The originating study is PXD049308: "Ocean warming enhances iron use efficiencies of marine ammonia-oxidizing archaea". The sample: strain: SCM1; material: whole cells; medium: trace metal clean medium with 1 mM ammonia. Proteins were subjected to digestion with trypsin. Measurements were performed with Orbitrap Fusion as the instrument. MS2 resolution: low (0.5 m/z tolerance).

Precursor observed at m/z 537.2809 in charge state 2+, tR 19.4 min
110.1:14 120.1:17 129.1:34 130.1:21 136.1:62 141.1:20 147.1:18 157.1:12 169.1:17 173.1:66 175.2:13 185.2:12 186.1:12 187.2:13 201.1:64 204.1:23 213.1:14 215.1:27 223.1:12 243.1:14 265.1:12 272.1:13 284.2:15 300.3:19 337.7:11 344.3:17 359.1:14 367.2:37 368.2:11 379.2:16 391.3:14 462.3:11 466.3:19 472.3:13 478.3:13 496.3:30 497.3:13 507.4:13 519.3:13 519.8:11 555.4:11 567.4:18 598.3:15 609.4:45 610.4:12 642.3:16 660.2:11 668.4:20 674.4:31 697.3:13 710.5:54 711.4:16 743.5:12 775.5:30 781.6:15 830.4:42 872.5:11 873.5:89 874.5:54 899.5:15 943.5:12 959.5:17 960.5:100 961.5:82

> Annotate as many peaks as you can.
129.1 y1-18, 136.1 immonium Y, 147.1 y1, 173.1 a2, 187.2 y2-17, 201.1 b2, 204.1 y2, 367.2 y3, 368.2 y3+i, 478.3 y4-18, 496.3 y4, 497.3 y4+i, 609.4 y5, 610.4 y5+i, 710.5 y6, 711.4 y6+i, 873.5 y7, 874.5 y7+i, 899.5 a8, 943.5 y8-17, 960.5 y8

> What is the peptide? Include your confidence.
* ISYTIEYGK - 0.99

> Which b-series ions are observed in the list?
b2.

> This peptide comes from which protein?
Adenine phosphoribosyltransferase (apt, A9A3N4), residues 90 to 98.

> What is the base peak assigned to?
The m/z 960.5 peak is y8, meaning the last 8 residues (SYTIEYGK), charge 1+.

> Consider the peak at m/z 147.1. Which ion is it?
What appears at m/z 147.1 is y1, namely the last residue (K), charge 1+.